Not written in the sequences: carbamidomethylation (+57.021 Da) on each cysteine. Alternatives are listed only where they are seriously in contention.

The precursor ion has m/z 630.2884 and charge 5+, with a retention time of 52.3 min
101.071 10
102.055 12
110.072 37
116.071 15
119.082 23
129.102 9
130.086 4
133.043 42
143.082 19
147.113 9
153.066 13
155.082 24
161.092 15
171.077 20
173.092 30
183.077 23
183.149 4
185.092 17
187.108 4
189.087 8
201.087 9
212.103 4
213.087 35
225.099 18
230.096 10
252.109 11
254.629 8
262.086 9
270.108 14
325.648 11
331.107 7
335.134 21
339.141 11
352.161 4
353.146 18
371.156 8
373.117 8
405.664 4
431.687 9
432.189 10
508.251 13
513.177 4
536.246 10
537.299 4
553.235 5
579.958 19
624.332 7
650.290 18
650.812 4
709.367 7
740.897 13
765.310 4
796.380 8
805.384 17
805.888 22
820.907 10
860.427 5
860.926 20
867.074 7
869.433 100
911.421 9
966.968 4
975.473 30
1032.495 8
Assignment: EASTCPDVSHNPDPCSLNPHRRSWAEK, probability 0.90
Modified residues: only the fixed ones; Error: +0.3 ppm; Protein: Mucin-2 (Muc2, Q80Z19); Species: Mus musculus; Neutral mass: 3146.406 Da
Assignments:
102.055 a1+
110.072 imm. H
129.102 y1-H2O+
130.086 y1-NH3+
133.043 imm. C(cam)
147.113 y1+
161.092 int ST-CO
171.077 int ST-H2O
173.092 a2+
183.077 b2-H2O+
185.092 int PD-CO
187.108 int VS
189.087 int ST
201.087 b2+
212.103 int NP
213.087 int PD
225.099 int SH
252.109 int HN
262.086 int TC
270.108 b3-H2O+
339.141 int SHN
371.156 b4-H2O+
373.117 int CPD
536.246 int PDVSH
537.299 int HRRS
579.958 y14+++
650.290 int PDVSHN
740.897 y12++
796.380 y20+++
820.907 y13++
860.427 y14-H2O++
860.926 y14-NH3++
867.074 y22+++
869.433 y14++
966.968 y16-NH3++
975.473 y16++
1032.495 y17++

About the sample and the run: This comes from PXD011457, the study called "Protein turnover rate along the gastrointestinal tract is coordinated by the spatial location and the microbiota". Biological source: Mus musculus. The proteins had been digested by trypsin. These are HCD spectra.